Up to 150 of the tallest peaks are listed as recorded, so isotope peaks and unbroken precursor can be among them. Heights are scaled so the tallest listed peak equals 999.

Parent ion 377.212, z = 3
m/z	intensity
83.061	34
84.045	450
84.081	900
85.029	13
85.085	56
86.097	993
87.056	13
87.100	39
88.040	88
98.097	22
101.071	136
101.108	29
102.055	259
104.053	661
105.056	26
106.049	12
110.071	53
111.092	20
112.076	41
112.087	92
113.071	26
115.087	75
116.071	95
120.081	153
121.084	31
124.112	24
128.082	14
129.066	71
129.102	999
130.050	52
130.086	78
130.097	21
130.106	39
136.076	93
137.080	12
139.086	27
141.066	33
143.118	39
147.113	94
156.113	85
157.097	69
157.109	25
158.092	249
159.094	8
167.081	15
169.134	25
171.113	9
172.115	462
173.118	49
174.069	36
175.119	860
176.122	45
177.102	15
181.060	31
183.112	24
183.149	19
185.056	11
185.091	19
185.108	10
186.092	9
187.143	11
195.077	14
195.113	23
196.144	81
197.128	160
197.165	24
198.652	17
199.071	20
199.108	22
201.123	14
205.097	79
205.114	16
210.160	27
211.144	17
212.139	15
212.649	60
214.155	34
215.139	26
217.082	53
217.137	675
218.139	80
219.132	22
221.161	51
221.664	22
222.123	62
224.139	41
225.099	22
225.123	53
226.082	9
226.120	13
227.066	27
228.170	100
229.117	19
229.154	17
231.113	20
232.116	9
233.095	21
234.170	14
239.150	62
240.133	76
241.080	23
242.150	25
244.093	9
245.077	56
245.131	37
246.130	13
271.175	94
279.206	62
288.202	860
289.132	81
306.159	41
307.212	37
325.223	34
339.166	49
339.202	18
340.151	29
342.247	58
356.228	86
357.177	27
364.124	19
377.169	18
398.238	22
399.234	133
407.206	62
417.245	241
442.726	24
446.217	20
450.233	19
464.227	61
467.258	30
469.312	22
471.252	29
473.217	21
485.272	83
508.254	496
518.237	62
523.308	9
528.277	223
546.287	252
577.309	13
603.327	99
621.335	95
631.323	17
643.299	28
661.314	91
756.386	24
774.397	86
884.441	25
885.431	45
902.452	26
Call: VKQLDEELR
How sure: very strong, 99%
Modifications: none; Formula: C48H84N14O17; Intensity explained: 48%; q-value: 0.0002; Protein match: Serine--tRNA ligase (serS, A0A0B6AWZ1); Protein's organism: Priestia megaterium; Measured neutral mass: 1128.614 Da; Residues whose order the peaks leave open: V1-K2
Peak identities: 84.045 immonium E-18 | 84.081 immonium K-17 | 85.085 immonium K-17 M+1 | 86.097 immonium L/I | 87.100 immonium L/I M+1 | 88.040 immonium D | 101.071 immonium Q | 101.108 immonium K | 102.055 immonium E | 112.087 immonium R-17 | 157.109 y1-18 | 158.092 y1-17 | 159.094 y1-17 M+1 | 175.119 y1 | 176.122 y1 M+1 | 210.160 b2-18 | 211.144 b2-17 | 228.170 b2 | 271.175 y2-17 | 288.202 y2 | 339.202 b3-17 | 356.228 b3 | 357.177 int QLD | 399.234 y3-18 | 417.245 y3 | 442.726 y7-18^2+ | 469.312 b4 | 485.272 int KQLD | 528.277 y4-18 | 546.287 y4 | 643.299 y5-18 | 661.314 y5 | 756.386 y6-18 | 774.397 y6 | 884.441 y7-18 | 885.431 y7-17 | 902.452 y7

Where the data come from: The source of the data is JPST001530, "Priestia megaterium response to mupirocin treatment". The analysed material came from Priestia megaterium NBRC 15308 = ATCC 14581. Proteins were cut into peptides with trypsin. Acquisition instrument: Q Exactive.